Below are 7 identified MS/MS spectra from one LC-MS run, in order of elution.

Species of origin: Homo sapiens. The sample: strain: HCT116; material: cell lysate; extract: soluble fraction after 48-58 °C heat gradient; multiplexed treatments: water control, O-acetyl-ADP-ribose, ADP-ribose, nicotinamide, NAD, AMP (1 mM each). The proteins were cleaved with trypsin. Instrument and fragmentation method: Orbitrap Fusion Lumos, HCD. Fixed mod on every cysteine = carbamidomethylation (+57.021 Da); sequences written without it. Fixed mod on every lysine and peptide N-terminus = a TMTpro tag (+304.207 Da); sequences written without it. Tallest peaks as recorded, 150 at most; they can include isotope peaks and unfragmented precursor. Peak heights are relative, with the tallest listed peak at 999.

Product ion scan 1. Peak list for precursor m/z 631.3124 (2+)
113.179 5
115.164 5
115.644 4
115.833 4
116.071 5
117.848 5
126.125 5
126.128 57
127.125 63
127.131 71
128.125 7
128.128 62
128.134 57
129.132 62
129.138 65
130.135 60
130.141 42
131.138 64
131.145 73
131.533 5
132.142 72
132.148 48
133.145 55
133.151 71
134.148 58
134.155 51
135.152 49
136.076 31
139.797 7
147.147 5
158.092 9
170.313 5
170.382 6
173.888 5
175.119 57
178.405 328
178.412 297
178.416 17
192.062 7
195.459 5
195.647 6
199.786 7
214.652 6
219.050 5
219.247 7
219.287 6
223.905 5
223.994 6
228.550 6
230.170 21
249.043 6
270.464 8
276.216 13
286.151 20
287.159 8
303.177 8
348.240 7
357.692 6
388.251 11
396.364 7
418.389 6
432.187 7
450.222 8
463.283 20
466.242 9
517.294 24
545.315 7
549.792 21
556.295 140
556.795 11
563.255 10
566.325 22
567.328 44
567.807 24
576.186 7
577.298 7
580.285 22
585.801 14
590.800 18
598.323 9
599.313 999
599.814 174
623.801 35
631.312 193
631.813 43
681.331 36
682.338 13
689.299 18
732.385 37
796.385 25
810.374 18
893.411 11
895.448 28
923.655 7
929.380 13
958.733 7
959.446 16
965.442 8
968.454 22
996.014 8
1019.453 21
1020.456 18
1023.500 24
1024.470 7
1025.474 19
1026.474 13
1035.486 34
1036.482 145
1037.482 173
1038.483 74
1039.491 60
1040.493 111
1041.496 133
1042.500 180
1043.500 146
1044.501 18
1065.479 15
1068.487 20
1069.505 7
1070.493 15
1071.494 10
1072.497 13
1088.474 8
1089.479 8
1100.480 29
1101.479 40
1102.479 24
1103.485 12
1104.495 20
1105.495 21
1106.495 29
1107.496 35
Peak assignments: 126.125 [reporter ion], 126.128 [reporter ion], 127.125 [reporter ion], 127.131 [reporter ion], 128.125 [reporter ion], 128.128 [reporter ion], 128.134 [reporter ion], 129.132 [reporter ion], 129.138 [reporter ion], 130.135 [reporter ion], 130.141 [reporter ion], 131.138 [reporter ion], 131.145 [reporter ion], 132.142 [reporter ion], 132.148 [reporter ion], 133.145 [reporter ion], 133.151 [reporter ion], 134.148 [reporter ion], 134.155 [reporter ion], 135.152 [reporter ion], 136.076 [imm(Y)], 158.092 [y1-NH3], 175.119 [y1], 286.151 [y2-NH3], 303.177 [y2], 466.242 [y3], 517.294 [b2-CH4SO], 563.255 [y4-NH3], 580.285 [y4], 599.313 [parent-CH4SO++], 599.814 [parent-CH4SO++ iso1], 631.312 [parent++], 631.813 [parent++ iso1], 681.331 [y5], 682.338 [y5 iso1], 732.385 [b4-CH4SO], 796.385 [b4], 810.374 [y6], 895.448 [b5-CH4SO], 959.446 [b5], 1023.500 [b6-CH4SO]
Candidate sequences:
1. M(+15.99)ETNYQR, 90%

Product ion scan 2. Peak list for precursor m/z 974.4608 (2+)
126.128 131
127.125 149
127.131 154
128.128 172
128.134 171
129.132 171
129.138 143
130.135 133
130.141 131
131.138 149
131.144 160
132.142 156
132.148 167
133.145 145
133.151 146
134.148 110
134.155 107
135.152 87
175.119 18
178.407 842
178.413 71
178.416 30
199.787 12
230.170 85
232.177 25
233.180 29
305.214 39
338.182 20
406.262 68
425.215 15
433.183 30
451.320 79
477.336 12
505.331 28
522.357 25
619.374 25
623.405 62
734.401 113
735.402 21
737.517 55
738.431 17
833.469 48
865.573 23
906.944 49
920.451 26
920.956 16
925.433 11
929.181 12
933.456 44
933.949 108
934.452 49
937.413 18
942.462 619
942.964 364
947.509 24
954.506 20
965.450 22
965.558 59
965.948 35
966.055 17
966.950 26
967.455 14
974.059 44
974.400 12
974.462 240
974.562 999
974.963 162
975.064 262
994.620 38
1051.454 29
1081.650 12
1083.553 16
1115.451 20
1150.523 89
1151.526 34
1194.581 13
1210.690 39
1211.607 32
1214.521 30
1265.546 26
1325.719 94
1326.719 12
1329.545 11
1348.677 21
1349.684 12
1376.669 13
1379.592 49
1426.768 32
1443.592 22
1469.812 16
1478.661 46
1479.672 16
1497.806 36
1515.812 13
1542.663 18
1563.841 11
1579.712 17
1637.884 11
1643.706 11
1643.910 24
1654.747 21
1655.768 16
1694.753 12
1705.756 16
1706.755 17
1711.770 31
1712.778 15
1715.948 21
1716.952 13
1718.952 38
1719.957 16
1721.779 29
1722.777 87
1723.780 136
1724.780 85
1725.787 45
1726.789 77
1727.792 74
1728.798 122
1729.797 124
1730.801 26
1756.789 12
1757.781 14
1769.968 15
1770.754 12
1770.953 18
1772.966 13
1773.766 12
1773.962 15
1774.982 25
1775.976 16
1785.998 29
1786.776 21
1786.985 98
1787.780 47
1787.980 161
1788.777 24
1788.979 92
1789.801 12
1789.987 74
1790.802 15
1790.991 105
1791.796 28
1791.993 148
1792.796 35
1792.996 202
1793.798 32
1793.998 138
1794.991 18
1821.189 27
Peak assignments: 126.128 [reporter ion], 127.125 [reporter ion], 127.131 [reporter ion], 128.128 [reporter ion], 128.134 [reporter ion], 129.132 [reporter ion], 129.138 [reporter ion], 130.135 [reporter ion], 130.141 [reporter ion], 131.138 [reporter ion], 131.144 [reporter ion], 132.142 [reporter ion], 132.148 [reporter ion], 133.145 [reporter ion], 133.151 [reporter ion], 134.148 [reporter ion], 134.155 [reporter ion], 135.152 [reporter ion], 175.119 [y1], 305.214 [cleaved tag], 338.182 [y2], 406.262 [b1], 425.215 [y3], 477.336 [a2], 505.331 [b2], 619.374 [b3], 734.401 [b4], 735.402 [b4 iso1], 833.469 [b5], 937.413 [y8-CH4SO], 942.462 [parent-CH4SO++], 942.964 [parent-CH4SO++ iso1], 947.509 [b6], 965.450 [parent-H2O++], 965.948 [parent-NH3++], 974.462 [parent++], 974.963 [parent++ iso1], 1051.454 [y9-CH4SO], 1115.451 [y9], 1150.523 [y10-CH4SO], 1151.526 [y10-CH4SO iso1], 1214.521 [y10], 1265.546 [y11-CH4SO], 1329.545 [y11], 1348.677 [a10], 1349.684 [a10 iso1], 1376.669 [b10], 1379.592 [y12-CH4SO], 1443.592 [y12], 1478.661 [y13-CH4SO], 1479.672 [y13-CH4SO iso1], 1542.663 [y13], 1756.789 [b13-NH3], 1757.781 [b13-NH3 iso1]
Candidate sequences:
1. TVNDVNSNNNM(+15.99)SYR, 90%

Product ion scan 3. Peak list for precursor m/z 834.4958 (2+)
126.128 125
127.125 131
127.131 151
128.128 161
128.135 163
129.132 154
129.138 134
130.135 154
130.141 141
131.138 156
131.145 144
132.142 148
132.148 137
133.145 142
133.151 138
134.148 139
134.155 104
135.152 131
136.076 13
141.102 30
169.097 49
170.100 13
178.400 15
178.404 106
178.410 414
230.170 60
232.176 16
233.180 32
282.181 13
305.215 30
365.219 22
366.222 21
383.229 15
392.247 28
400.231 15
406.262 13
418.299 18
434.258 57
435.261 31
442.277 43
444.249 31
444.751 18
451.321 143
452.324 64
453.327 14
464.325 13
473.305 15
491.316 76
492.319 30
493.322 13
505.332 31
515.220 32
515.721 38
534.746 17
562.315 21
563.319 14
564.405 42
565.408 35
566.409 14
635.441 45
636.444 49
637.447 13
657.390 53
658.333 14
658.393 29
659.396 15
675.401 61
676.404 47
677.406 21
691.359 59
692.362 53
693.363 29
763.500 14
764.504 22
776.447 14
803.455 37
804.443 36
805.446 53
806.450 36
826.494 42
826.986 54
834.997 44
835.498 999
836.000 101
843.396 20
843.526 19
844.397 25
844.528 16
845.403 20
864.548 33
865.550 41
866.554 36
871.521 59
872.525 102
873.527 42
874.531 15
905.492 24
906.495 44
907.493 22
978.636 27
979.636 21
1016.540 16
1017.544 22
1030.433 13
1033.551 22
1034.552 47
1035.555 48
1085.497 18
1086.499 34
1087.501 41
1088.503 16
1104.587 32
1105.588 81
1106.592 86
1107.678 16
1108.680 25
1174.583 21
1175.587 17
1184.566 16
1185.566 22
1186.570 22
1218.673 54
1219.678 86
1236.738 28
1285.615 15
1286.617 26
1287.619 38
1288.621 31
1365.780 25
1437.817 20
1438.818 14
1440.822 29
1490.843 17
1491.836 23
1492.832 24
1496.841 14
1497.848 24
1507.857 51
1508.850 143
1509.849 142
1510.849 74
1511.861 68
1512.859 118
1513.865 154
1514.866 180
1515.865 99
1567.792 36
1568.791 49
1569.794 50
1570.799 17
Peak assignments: 126.128 [reporter ion], 127.125 [reporter ion], 127.131 [reporter ion], 128.128 [reporter ion], 128.135 [reporter ion], 129.132 [reporter ion], 129.138 [reporter ion], 130.135 [reporter ion], 130.141 [reporter ion], 131.138 [reporter ion], 131.145 [reporter ion], 132.142 [reporter ion], 132.148 [reporter ion], 133.145 [reporter ion], 133.151 [reporter ion], 134.148 [reporter ion], 134.155 [reporter ion], 135.152 [reporter ion], 305.215 [cleaved tag], 406.262 [a1], 434.258 [b1], 435.261 [b1 iso1], 451.321 [y1], 452.324 [y1 iso1], 453.327 [y1 iso2], 562.315 [b2], 563.319 [b2 iso1], 564.405 [y2], 635.441 [y3], 691.359 [b3], 692.362 [b3 iso1], 693.363 [b3 iso2], 763.500 [y4], 776.447 [a4], 804.443 [b4], 864.548 [y5], 905.492 [b5], 1033.551 [b6], 1104.587 [b7]
Candidate sequences:
1. EQELTQAIK, 90%

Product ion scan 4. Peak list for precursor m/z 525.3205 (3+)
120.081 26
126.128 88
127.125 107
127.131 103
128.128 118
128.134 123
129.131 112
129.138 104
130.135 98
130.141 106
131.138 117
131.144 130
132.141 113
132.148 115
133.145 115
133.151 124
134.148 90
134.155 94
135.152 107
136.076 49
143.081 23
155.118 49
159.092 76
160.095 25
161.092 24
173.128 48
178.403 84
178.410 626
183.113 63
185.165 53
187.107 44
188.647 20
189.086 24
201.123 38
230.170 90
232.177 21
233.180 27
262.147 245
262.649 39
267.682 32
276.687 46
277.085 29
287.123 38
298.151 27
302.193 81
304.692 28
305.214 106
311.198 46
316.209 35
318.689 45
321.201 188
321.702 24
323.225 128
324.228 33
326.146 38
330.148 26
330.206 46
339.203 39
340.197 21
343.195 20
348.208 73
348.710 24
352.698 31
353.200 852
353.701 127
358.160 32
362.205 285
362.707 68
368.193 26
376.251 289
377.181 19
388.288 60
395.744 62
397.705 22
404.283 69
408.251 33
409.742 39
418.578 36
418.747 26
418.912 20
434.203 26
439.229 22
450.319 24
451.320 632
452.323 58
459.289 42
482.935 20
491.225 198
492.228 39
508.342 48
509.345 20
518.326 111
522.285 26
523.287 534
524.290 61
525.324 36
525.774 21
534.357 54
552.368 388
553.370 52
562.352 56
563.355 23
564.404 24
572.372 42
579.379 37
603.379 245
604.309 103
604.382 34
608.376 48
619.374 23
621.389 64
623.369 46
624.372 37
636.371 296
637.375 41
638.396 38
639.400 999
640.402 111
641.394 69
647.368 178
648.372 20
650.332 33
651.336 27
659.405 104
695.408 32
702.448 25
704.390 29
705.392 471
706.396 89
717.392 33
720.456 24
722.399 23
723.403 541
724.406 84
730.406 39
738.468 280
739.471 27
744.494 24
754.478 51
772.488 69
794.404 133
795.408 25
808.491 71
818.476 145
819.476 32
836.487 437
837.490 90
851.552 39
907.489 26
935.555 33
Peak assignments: 126.128 [reporter ion], 127.125 [reporter ion], 127.131 [reporter ion], 128.128 [reporter ion], 128.134 [reporter ion], 129.131 [reporter ion], 129.138 [reporter ion], 130.135 [reporter ion], 130.141 [reporter ion], 131.138 [reporter ion], 131.144 [reporter ion], 132.141 [reporter ion], 132.148 [reporter ion], 133.145 [reporter ion], 133.151 [reporter ion], 134.148 [reporter ion], 134.155 [reporter ion], 135.152 [reporter ion], 161.092 [int. ST-CO], 173.128 [int. LS-CO], 183.113 [int. LS-H2O], 187.107 [int. VS], 189.086 [int. ST], 201.123 [int. LS], 267.682 [y2-H2O++], 276.687 [y2++], 305.214 [cleaved tag], 311.198 [y3-H2O++], 376.251 [b1], 451.320 [y1], 452.323 [y1 iso1], 459.289 [b2-CH4SO], 523.287 [b2], 524.290 [b2 iso1], 525.324 [parent+++], 534.357 [y2-H2O], 552.368 [y2], 553.370 [y2 iso1], 572.372 [b3-CH4SO], 608.376 [a3], 621.389 [y3-H2O], 636.371 [b3], 637.375 [b3 iso1], 639.400 [y3], 640.402 [y3 iso1], 659.405 [b4-CH4SO], 695.408 [a4], 705.392 [b4-H2O], 706.396 [b4-H2O iso1], 720.456 [y4-H2O], 723.403 [b4], 724.406 [b4 iso1], 738.468 [y4], 739.471 [y4 iso1], 772.488 [b5-CH4SO], 808.491 [a5], 818.476 [b5-H2O], 819.476 [b5-H2O iso1], 836.487 [b5], 837.490 [b5 iso1], 851.552 [y5], 935.555 [b6]
Candidate sequences:
1. AM(+15.99)LSLVSTK, 99%

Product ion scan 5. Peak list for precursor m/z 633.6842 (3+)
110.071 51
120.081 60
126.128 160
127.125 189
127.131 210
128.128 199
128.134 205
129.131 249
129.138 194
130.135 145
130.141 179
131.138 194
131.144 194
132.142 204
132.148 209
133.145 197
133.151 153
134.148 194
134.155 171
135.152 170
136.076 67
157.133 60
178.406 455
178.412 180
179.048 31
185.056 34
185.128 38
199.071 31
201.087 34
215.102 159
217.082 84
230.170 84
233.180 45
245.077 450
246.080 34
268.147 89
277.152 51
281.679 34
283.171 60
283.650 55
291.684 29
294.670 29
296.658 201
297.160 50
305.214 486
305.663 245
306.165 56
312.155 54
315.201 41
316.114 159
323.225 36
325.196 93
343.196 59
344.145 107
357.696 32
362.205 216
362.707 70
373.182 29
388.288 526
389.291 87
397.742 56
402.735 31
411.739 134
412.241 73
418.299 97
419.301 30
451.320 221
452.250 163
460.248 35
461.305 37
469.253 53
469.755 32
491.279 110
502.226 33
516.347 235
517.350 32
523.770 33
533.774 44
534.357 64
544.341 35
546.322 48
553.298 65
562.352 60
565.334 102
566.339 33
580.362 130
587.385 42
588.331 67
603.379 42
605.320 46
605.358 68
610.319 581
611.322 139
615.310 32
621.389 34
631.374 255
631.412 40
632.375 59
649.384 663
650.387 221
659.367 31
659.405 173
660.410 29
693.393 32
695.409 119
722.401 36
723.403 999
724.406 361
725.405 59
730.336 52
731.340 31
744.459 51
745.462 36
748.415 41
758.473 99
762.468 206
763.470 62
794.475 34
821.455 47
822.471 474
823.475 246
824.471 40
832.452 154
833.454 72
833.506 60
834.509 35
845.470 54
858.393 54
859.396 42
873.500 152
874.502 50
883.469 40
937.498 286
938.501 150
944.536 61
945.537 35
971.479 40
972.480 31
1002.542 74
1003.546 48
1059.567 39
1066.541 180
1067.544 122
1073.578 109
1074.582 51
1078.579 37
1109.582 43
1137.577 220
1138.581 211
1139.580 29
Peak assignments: 120.081 [imm(F)], 126.128 [reporter ion], 127.125 [reporter ion], 127.131 [reporter ion], 128.128 [reporter ion], 128.134 [reporter ion], 129.131 [reporter ion], 129.138 [reporter ion], 130.135 [reporter ion], 130.141 [reporter ion], 131.138 [reporter ion], 131.144 [reporter ion], 132.142 [reporter ion], 132.148 [reporter ion], 133.145 [reporter ion], 133.151 [reporter ion], 134.148 [reporter ion], 134.155 [reporter ion], 135.152 [reporter ion], 281.679 [y2-H2O++], 305.214 [cleaved tag], 451.320 [y1], 491.279 [b2], 562.352 [y2-H2O], 580.362 [y2], 588.331 [b3], 832.452 [b5], 833.454 [b5 iso1], 883.469 [y5]
Candidate sequences:
1. GEPPFLASSEEK, 90%

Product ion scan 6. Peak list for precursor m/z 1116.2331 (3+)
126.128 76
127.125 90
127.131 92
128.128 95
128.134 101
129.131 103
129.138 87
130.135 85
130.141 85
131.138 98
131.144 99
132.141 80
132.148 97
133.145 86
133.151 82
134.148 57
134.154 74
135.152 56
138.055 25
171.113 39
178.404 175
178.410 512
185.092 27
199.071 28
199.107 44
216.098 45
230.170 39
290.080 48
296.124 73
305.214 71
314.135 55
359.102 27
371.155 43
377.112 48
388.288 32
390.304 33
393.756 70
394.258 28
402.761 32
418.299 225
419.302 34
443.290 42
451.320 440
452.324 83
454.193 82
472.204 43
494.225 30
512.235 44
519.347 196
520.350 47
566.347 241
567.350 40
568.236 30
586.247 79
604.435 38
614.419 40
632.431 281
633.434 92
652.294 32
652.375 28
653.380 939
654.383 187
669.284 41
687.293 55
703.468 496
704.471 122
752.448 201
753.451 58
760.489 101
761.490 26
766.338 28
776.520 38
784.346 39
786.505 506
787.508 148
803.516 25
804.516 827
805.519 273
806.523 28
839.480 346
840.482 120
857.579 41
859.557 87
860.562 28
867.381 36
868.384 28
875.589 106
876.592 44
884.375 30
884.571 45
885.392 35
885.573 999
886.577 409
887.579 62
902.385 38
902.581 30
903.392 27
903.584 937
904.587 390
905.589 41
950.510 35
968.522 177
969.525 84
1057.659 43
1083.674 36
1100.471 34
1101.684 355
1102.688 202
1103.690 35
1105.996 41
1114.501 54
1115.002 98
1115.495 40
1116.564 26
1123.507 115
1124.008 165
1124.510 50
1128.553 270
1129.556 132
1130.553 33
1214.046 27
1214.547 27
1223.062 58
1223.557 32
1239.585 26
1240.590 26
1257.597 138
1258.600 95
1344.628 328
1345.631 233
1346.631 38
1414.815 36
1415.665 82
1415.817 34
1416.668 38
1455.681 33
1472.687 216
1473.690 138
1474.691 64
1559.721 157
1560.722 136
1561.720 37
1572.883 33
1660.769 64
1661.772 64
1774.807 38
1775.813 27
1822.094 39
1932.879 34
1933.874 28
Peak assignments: 126.128 [reporter ion], 127.125 [reporter ion], 127.131 [reporter ion], 128.128 [reporter ion], 128.134 [reporter ion], 129.131 [reporter ion], 129.138 [reporter ion], 130.135 [reporter ion], 130.141 [reporter ion], 131.138 [reporter ion], 131.144 [reporter ion], 132.141 [reporter ion], 132.148 [reporter ion], 133.145 [reporter ion], 133.151 [reporter ion], 134.148 [reporter ion], 134.154 [reporter ion], 135.152 [reporter ion], 171.113 [int. PT-CO], 185.092 [int. PS], 199.107 [int. PT], 216.098 [int. TN], 290.080 [int. EC], 296.124 [int. PSE-H2O], 305.214 [cleaved tag], 314.135 [int. PSE], 359.102 [int. SEC-H2O], 371.155 [int. PSEG], 377.112 [int. SEC], 390.304 [a1], 418.299 [b1], 419.302 [b1 iso1], 451.320 [y1], 452.324 [y1 iso1], 472.204 [int. PSEGT], 512.235 [int. PTPSE], 519.347 [b2], 520.350 [b2 iso1], 566.347 [y2], 567.350 [y2 iso1], 586.247 [int. PSEGTN], 604.435 [a3], 614.419 [b3-H2O], 632.431 [b3], 633.434 [b3 iso1], 653.380 [y3], 654.383 [y3 iso1], 703.468 [b4], 704.471 [b4 iso1], 752.448 [y4], 753.451 [y4 iso1], 776.520 [a5], 786.505 [b5-H2O], 787.508 [b5-H2O iso1], 804.516 [b5], 805.519 [b5 iso1], 806.523 [b5 iso2], 839.480 [y5], 840.482 [y5 iso1], 875.589 [a6], 876.592 [a6 iso1], 885.573 [b6-H2O], 886.577 [b6-H2O iso1], 887.579 [b6-H2O iso2], 903.584 [b6], 904.587 [b6 iso1], 905.589 [b6 iso2], 950.510 [y6-H2O], 968.522 [y6], 969.525 [y6 iso1], 1083.674 [b8-H2O], 1101.684 [b8], 1102.688 [b8 iso1], 1103.690 [b8 iso2], 1114.501 [y19-H2O++], 1115.002 [y19-H2O++ iso1], 1115.495 [y19-H2O++ iso2], 1123.507 [y19++], 1124.008 [y19++ iso1], 1124.510 [y19++ iso2], 1128.553 [y7], 1129.556 [y7 iso1], 1130.553 [y7 iso2], 1214.046 [y21-NH3++], 1214.547 [y21-NH3++ iso1], 1239.585 [y8-H2O], 1240.590 [y8-H2O iso1], 1257.597 [y8], 1258.600 [y8 iso1], 1344.628 [y9], 1345.631 [y9 iso1], 1346.631 [y9 iso2], 1414.815 [b11], 1415.665 [y10], 1415.817 [b11 iso1], 1416.668 [y10 iso1], 1472.687 [y11], 1473.690 [y11 iso1], 1474.691 [y11 iso2], 1559.721 [y12], 1560.722 [y12 iso1], 1561.720 [y12 iso2], 1572.883 [b13], 1660.769 [y13], 1661.772 [y13 iso1], 1774.807 [y14], 1775.813 [y14 iso1], 1932.879 [y16], 1933.874 [y16 iso1]
Candidate sequences:
1. LTLATVPTPSEGTNTSGASECESVSDK, 99%

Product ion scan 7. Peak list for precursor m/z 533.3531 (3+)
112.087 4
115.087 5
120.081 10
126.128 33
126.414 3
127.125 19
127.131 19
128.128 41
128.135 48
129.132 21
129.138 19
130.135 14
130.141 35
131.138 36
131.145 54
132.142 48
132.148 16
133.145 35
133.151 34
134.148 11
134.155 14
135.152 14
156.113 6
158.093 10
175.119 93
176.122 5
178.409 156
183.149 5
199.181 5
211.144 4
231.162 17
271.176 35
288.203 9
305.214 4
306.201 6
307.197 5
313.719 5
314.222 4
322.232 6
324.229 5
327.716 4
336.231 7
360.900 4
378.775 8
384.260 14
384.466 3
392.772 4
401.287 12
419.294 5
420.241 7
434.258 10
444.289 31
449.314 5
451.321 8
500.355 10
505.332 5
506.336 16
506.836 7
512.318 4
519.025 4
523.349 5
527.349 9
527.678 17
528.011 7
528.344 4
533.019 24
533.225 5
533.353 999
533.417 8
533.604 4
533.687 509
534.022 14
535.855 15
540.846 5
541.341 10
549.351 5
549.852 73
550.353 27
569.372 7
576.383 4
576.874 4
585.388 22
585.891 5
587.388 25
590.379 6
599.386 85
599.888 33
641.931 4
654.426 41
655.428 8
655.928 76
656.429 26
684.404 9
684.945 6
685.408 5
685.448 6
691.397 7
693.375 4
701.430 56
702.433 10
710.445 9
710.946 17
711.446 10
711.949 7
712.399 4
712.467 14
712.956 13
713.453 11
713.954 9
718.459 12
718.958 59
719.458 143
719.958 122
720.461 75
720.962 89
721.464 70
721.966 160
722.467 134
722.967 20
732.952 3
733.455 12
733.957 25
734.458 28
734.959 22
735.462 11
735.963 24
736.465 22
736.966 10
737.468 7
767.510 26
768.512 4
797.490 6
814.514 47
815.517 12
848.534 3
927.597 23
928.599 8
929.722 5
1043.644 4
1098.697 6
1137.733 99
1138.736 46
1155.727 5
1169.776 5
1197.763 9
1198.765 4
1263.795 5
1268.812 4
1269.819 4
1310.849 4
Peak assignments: 112.087 [imm(R-NH3)], 126.128 [reporter ion], 127.125 [reporter ion], 127.131 [reporter ion], 128.128 [reporter ion], 128.135 [reporter ion], 129.132 [reporter ion], 129.138 [reporter ion], 130.135 [reporter ion], 130.141 [reporter ion], 131.138 [reporter ion], 131.145 [reporter ion], 132.142 [reporter ion], 132.148 [reporter ion], 133.145 [reporter ion], 133.151 [reporter ion], 134.148 [reporter ion], 134.155 [reporter ion], 135.152 [reporter ion], 158.093 [y1-NH3], 175.119 [y1], 176.122 [y1 iso1], 183.149 [int. PL-CO], 211.144 [int. PL], 231.162 [b1++], 271.176 [y2-NH3], 288.203 [y2], 305.214 [cleaved tag], 324.229 [int. PLL], 327.716 [b3-NH3++], 336.231 [b3++], 384.260 [y3-NH3], 392.772 [b4++], 401.287 [y3], 449.314 [b5++], 500.355 [y4], 506.336 [b6++], 506.836 [b6++ iso1], 527.349 [parent-H2O+++], 527.678 [parent-NH3+++], 528.011 [parent-NH3+++ iso1], 528.344 [parent-NH3+++ iso2], 533.353 [parent+++], 533.687 [parent+++ iso1], 534.022 [parent+++ iso2], 540.846 [b7-H2O++], 541.341 [b2-NH3], 549.852 [b7++], 550.353 [b7++ iso1], 569.372 [y10++], 587.388 [y5], 590.379 [b8-H2O++], 599.386 [b8++], 599.888 [b8++ iso1], 654.426 [b3-NH3], 655.428 [b3-NH3 iso1], 655.928 [b9++], 656.429 [b9++ iso1], 684.404 [y6-NH3], 685.408 [y6-NH3 iso1], 701.430 [y6], 702.433 [y6 iso1], 712.467 [b10++], 767.510 [b4-NH3], 768.512 [b4-NH3 iso1], 797.490 [y7-NH3], 814.514 [y7], 815.517 [y7 iso1], 927.597 [y8], 928.599 [y8 iso1], 1098.697 [b7], 1137.733 [y10], 1138.736 [y10 iso1], 1169.776 [a8], 1197.763 [b8], 1198.765 [b8 iso1], 1310.849 [b9]
Candidate sequences:
1. RPLLLNSVLLR, 99%